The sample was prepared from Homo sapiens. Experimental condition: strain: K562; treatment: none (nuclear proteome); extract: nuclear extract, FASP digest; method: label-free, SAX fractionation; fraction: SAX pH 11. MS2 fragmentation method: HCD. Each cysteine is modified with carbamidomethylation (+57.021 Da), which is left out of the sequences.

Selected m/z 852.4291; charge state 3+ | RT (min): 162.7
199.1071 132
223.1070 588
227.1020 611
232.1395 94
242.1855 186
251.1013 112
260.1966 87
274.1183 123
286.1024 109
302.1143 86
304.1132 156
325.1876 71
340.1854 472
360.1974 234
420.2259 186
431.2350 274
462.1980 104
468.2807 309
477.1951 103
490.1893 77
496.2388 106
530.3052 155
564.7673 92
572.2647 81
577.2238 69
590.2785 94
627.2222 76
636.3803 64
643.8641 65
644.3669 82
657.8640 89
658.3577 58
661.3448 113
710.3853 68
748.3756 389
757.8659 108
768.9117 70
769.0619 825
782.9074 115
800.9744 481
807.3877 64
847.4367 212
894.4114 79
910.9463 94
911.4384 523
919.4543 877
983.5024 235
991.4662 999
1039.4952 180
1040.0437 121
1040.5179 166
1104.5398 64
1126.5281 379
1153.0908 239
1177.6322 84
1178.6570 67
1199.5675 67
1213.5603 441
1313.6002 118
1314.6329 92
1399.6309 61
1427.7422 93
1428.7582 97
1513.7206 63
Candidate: SYPELKPVQSINAHPSNCICIK
Posterior probability: 99%
Alternatives: none close
Calculated mass: 2554.2672 Da
Share of listed intensity explained: 51%
Backbone bonds with an ion: 13 of 21
Protein: THO complex subunit 3 (THOC3, Q96J01)
Protein positions: 210-231
Measured neutral mass: 2554.265 Da
Order taken from the database: S1-Y2, P3-E4, P7-Q9, S10-I11, N17-I19, I21-K22
Fragment assignments: 223.1070 a2; 242.1855 y2-H2O; 251.1013 b2; 260.1966 y2; 325.1876 int PVQ; 340.1854 int PEL; 420.2259 y3; 468.2807 int PELK; 477.1951 b4; 496.2388 y8 2+; 564.7673 y9 2+; 572.2647 b5-H2O; 590.2785 b5; 769.0619 y20 3+; 782.9074 b14 2+; 807.3877 y6; 894.4114 y7; 910.9463 y16-NH3 2+; 919.4543 y16 2+; 983.5024 y17 2+; 991.4662 y8; 1040.0437 y18 2+; 1153.0908 y20 2+; 1199.5675 y10; 1313.6002 y11; 1427.7422 b13; 1513.7206 y13